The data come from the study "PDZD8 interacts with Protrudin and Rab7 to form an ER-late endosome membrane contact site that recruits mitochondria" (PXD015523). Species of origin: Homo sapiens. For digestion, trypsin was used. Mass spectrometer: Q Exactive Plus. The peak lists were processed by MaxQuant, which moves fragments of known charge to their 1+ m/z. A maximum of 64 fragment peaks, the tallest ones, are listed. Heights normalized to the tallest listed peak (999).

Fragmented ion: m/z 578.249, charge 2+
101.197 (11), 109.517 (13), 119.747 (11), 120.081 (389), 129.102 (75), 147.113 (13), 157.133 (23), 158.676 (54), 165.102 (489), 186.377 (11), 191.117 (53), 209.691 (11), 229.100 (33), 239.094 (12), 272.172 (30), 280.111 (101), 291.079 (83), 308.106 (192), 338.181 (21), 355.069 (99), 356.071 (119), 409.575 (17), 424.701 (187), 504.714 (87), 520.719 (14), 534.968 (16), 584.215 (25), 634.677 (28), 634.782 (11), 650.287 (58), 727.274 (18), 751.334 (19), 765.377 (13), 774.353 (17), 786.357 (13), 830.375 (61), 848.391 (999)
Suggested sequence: FC(+57.02)PTC(+57.02)GNATK
Probability correct: 0.99
Mods: carbamidomethylation on C2 and carbamidomethylation on C5
Monoisotopic mass: 1154.4849 Da
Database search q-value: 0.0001
From protein: NAD-capped RNA hydrolase NUDT12 (NUDT12, Q9BQG2)
Residues: 283-292
Organism: Homo sapiens
Neutral mass: 1154.483 Da
Fragment matches: 147.11: y1 +K, 650.29: y6, 751.33: y7 +T, 848.39: y8 +P, 424.70: y8++, 504.71: y9++ +C(+57.02), 308.11: b2 +FC(+57.02), 129.10: y1-H2O, 830.38: y8-H2O, 280.11: a2, 120.08: immonium F